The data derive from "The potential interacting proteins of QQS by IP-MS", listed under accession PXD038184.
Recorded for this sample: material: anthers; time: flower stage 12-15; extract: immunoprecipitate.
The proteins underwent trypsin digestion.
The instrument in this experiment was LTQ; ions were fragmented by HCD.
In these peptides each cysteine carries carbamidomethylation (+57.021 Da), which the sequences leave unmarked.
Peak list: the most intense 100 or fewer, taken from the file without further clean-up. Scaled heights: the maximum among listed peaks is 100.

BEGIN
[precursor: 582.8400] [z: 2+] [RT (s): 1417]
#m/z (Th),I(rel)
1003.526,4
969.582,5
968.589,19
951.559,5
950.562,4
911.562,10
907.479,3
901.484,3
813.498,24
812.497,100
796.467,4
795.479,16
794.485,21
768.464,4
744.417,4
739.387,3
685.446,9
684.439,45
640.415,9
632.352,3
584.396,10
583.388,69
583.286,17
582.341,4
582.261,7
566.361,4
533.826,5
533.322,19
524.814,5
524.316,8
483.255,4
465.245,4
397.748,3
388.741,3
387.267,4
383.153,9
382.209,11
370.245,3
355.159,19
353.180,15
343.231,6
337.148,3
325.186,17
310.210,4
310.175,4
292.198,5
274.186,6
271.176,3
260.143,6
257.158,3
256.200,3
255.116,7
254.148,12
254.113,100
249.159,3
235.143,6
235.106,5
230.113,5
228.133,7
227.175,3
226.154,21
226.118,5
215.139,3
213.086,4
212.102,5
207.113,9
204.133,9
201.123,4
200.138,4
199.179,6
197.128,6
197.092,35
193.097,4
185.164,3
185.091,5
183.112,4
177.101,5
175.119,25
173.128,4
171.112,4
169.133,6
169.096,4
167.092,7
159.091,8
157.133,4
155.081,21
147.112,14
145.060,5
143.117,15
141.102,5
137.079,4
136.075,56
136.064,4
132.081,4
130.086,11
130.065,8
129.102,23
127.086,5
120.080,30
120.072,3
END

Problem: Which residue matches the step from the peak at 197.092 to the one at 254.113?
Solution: The residue mass of glycine (G) is 57.021, which matches the gap of 57.021.

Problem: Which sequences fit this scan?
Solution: (+27.99)-APGVQTPVIVR (90%)

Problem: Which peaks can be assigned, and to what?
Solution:
internal PG-CO: 127.086
internal PG: 155.081
a2: 169.096
internal PV-CO: 169.133
y1: 175.119
b2: 197.092
internal PV: 197.128
internal VQ-CO: 200.138
internal QT-H2O: 212.102
a3: 226.118
internal VQ: 228.133
internal QT: 230.113
b3: 254.113
internal PGV: 254.148
b3 13C: 255.116
y2-NH3: 257.158
y2: 274.186
y5++: 292.198
internal PVI: 310.210
a4: 325.186
b4: 353.180
y3-NH3: 370.245
internal PGVQ: 382.209
y3: 387.267
y7-H2O++: 397.748
internal PGVQT: 483.255
y10-H2O++: 524.316
y10-H2O++ 13C: 524.814
y10++: 533.322
y10++ 13C: 533.826
y5-NH3: 566.361
y6: 684.439
y6 13C: 685.446
y7-H2O: 794.485
y7: 812.497
y7 13C: 813.498
y8: 911.562
y9-H2O: 950.562
y9-NH3: 951.559
y9: 968.589